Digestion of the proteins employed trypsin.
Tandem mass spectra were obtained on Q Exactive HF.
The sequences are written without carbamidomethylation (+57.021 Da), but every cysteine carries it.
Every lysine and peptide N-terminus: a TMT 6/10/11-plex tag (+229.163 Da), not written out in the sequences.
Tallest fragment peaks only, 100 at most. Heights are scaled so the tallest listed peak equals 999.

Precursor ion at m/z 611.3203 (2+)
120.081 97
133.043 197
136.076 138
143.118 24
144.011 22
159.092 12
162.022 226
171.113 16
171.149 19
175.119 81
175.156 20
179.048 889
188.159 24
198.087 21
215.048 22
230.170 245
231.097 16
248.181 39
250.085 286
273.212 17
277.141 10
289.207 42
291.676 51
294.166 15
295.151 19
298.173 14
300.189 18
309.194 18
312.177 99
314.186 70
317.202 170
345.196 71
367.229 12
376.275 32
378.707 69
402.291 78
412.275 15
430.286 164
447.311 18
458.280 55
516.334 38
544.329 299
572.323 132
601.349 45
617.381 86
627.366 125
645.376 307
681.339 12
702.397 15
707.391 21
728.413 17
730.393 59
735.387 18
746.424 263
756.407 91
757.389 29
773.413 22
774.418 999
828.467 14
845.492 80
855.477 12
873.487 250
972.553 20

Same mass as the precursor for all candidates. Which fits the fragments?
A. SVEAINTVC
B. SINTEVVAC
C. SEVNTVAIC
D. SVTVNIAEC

Pick B, SINTEVVAC. Matching the b and y ions to the spectrum gives 2 for A, 9 for B, 2 for C and 2 for D.

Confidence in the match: high
Marked peaks:
m/z 133.043: imm C(cam)
m/z 143.118: internal-VA-CO
m/z 171.113: internal-VA
m/z 179.048: y1
m/z 230.170: whole tag
m/z 231.097: internal-TE
m/z 250.085: y2
m/z 289.207: a1
m/z 317.202: b1
m/z 402.291: a2
m/z 412.275: b2-H2O
m/z 430.286: b2
m/z 516.334: a3
m/z 544.329: b3
m/z 617.381: a4
m/z 627.366: b4-H2O
m/z 645.376: b4
m/z 746.424: a5
m/z 756.407: b5-H2O
m/z 757.389: b5-NH3
m/z 774.418: b5
m/z 845.492: a6
m/z 855.477: b6-H2O
m/z 873.487: b6
m/z 972.553: b7